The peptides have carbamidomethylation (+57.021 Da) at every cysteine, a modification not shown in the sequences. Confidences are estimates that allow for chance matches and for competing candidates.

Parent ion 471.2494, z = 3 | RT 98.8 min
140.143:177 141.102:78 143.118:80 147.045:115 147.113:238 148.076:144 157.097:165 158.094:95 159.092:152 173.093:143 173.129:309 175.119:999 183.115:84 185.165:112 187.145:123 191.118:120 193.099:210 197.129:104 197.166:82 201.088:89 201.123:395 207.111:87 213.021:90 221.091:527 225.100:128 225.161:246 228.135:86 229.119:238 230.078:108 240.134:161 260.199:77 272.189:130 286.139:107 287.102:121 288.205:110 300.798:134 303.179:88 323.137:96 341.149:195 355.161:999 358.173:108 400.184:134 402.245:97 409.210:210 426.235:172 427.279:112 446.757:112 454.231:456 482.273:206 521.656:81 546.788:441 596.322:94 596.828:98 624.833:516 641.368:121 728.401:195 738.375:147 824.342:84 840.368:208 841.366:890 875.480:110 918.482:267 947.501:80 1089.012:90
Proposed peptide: YGVEAFSDVLRR - 0.99
Intensity explained: 32%; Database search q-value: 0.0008; Measured neutral mass: 1410.726 Da
Annotation:
175.12 y1
221.09 b2
624.83 y11²⁺
546.79 y9²⁺
193.10 a2
482.27 y8²⁺
728.40 y6-NH3
272.19 y4²⁺
641.37 y5-NH3
427.28 y3-NH3
446.76 y7²⁺
875.48 y7-NH3
286.14 int(GVE)
596.83 y10²⁺ iso1
158.09 y1-NH3
596.32 y10²⁺

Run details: Sampled organism(s): Rattus norvegicus. Conditions of this sample: strain: Sprague-Dawley; material: liver; treatment: none (standard diet alone); dose: 0 mg/kg body weight; medium: standard diet; time: 12 weeks. Protein digestion was performed with trypsin. Mass spectrometer: Q Exactive. Fragmentation method: HCD.